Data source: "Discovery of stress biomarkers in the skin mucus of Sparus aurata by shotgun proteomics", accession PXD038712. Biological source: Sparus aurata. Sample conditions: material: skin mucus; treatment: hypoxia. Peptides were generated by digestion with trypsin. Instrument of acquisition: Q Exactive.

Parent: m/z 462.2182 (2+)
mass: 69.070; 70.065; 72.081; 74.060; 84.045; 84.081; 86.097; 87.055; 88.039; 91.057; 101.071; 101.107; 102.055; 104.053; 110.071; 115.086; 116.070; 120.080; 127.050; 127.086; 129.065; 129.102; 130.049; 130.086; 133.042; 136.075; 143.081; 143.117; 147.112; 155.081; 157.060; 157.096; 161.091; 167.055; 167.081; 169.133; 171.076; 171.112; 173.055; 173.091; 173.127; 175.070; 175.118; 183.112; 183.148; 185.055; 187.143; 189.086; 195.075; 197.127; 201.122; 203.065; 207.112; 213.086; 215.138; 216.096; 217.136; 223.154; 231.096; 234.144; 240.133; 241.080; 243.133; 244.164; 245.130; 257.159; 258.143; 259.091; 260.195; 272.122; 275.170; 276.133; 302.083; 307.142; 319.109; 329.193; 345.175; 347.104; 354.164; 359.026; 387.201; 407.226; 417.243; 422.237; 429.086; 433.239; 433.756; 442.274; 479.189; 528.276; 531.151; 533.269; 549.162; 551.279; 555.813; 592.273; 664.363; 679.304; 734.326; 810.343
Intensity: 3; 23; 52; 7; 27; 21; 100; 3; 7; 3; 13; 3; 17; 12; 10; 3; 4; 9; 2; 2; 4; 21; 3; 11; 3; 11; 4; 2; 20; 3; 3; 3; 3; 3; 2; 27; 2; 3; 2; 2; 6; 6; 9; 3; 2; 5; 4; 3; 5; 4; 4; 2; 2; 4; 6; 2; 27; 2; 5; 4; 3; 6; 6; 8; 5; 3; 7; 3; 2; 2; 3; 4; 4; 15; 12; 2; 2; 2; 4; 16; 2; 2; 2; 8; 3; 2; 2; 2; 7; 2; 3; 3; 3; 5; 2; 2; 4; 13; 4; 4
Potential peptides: {"IMSLGDC(+57.02)K": "high, 99%"}
Formula: C37H66N10O13S2 | Mass error: -3.7 ppm | Bonds covered: 6 of 7 | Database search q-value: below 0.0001 | Protein: Alanine--tRNA ligase (AARS, A0A671VHR4) | Organism: Sparus aurata | Observed mass: 922.422 Da | Order not fixed by the main ion series: G5-D6
Annotation: imm. L/I (86.10), a2 (217.14), y1-H2O (129.10), imm. K-NH3 (84.08), y1 (147.11), y2 (307.14), y6 (679.30), imm. M (104.05), y1-NH3 (130.09), internal SLG (258.14), imm. D (88.04), y4 (479.19), b2 (245.13), y7 (810.34), imm. C(cam) (133.04), imm. K (101.11), internal SLG-H2O (240.13), y5 (592.27)